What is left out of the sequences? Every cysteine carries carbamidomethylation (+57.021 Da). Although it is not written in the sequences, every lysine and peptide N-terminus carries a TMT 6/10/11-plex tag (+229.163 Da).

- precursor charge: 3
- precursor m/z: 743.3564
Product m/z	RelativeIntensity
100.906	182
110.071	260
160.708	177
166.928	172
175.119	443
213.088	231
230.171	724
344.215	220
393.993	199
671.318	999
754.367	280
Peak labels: 175.119 (y(1)), 344.215 (b(1)), 671.318 (b(4)), 754.367 (y(6)-CH4SO), 213.088 (PD internal), 110.071 (H immonium), 230.171 (tag ion)
Likeliest peptide: NPDDPDTVDVIMHM[Oxidation]LDR
Reliability: 0.60

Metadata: Sample origin: Homo sapiens. Kinobeads competition pull-down with PARP inhibitors (olaparib, talazoparib, niraparib) in a lysate mix of human cell lines and placenta, in a 9-point dose-response with TMT quantification. The aim is to find kinase off-targets of each inhibitor. Conditions of this sample: material: lysate mix of HEK293, K-562, HepG2 cells and placenta; method: kinobeads pull-down, TMT labelled. The peptides result from digestion with trypsin.